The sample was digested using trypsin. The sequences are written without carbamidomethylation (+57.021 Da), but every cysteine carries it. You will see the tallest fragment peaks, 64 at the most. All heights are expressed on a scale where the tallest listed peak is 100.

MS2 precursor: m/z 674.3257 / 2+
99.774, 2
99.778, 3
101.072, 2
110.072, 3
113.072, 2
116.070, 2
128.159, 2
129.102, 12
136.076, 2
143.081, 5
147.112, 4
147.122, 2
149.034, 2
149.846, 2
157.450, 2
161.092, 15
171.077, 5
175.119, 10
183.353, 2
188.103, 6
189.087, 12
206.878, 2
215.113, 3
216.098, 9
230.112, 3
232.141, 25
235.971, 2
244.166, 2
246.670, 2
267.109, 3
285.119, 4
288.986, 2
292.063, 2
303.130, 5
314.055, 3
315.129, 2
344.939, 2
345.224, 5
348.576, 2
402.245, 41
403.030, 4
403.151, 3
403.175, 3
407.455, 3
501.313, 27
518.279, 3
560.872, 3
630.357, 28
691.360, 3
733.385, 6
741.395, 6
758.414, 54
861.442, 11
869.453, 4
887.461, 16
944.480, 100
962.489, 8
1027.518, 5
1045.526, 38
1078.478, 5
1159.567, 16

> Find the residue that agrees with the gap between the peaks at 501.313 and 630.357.
For a gap of 129.044, the match is glutamate (E), with residue mass 129.043.

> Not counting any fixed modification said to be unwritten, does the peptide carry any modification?
No modifications to list.

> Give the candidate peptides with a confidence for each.
TSNTGEQEVGIGR - secure, 99%

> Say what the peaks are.
imm Q: 101.072
a2: 161.092
b2-H2O: 171.077
y1: 175.119
NT-CO internal: 188.103
b2: 189.087
y2-NH3: 215.113
NT internal: 216.098
y2: 232.141
b3-H2O: 285.119
b3: 303.130
GEQ internal: 315.129
y3: 345.224
y4: 402.245
y5: 501.313
y6: 630.357
y7-NH3: 741.395
y7: 758.414
y8-H2O: 869.453
y8: 887.461
y9: 944.480
y10-H2O: 1027.518
y10: 1045.526
y11: 1159.567

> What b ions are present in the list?
b2 and b3.

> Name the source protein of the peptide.
Protein transport protein SEC23 (A0A3Q0KJQ2), residues 452 to 464; it is shared, with other genes numbering 1.